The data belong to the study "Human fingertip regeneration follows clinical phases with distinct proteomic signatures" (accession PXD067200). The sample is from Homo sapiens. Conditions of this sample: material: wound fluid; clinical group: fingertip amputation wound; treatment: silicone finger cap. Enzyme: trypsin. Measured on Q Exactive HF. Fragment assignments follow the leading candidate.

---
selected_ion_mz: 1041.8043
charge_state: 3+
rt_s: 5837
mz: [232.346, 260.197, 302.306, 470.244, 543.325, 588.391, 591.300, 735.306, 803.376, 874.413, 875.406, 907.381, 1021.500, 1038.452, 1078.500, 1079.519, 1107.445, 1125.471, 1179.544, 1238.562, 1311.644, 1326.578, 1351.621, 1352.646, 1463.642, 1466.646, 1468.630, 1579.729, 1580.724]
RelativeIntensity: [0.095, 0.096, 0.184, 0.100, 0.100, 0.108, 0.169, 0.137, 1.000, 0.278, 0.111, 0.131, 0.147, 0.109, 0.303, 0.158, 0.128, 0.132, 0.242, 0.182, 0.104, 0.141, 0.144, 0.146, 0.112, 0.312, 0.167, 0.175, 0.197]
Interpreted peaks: 260.197 (y2+), 591.300 (y5+), 803.376 (y7+), 874.413 (y8+), 1021.500 (y9+), 1078.500 (y10+), 1179.544 (y11+), 1326.578 (y12+), 735.306 (b6+), 907.381 (b8+), 1125.471 (b10+), 1238.562 (b11+), 1351.621 (b12+), 1466.646 (b13+), 1579.729 (b14+), 1107.445 (b10-H2O+), 1580.724 (b14+ 13C)
Ranked matches:
- YRGDQDATMSILDISMM(ox)TGFAPDTDDLK [0.55]
- YRGDQDATMSILDISM(ox)MTGFAPDTDDLK [0.45]
From protein: Complement C3 (C3, P01024)
Protein positions: 1392-1419
Precursor neutral mass: 3122.391 Da